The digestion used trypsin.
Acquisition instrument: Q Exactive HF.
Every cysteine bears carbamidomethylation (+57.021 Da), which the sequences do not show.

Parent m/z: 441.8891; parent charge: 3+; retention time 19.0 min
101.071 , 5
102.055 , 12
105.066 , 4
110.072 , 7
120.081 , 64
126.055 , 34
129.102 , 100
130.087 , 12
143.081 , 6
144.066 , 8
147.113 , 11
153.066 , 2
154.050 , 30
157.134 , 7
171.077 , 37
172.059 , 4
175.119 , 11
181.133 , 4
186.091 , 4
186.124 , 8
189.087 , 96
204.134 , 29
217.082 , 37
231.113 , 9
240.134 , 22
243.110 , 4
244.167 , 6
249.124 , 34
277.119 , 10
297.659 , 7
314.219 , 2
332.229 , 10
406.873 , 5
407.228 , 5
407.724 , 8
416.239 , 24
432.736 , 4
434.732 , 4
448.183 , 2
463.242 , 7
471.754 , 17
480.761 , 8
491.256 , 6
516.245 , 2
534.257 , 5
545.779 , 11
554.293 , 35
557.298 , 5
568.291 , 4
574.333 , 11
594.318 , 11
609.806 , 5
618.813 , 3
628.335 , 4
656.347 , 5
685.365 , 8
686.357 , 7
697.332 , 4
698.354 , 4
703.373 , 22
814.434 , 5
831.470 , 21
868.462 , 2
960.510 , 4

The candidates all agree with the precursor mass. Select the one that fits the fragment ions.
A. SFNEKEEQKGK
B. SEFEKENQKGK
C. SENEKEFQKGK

B - SEFEKENQKGK.

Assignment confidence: 99%
Peaks accounted for:
| m/z | ion |
|---|---|
| 101.071 | immonium Q |
| 102.055 | immonium E |
| 120.081 | immonium F |
| 129.102 | y1-H2O+ |
| 130.087 | y1-NH3+ |
| 147.113 | y1+ |
| 186.124 | y2-H2O+ |
| 189.087 | a2+ |
| 204.134 | y2+ |
| 217.082 | b2+ |
| 243.110 | internal NQ |
| 249.124 | internal EF-CO |
| 277.119 | internal EF |
| 314.219 | y3-H2O+ |
| 332.229 | y3+ |
| 407.724 | y7-NH3++ |
| 416.239 | y7++ |
| 471.754 | y8-H2O++ |
| 480.761 | y8++ |
| 534.257 | internal EFEK |
| 545.779 | y9-NH3++ |
| 554.293 | y9++ |
| 574.333 | y5+ |
| 609.806 | y10-H2O++ |
| 618.813 | y10++ |
| 685.365 | y6-H2O+ |
| 703.373 | y6+ |
| 831.470 | y7+ |
| 960.510 | y8+ |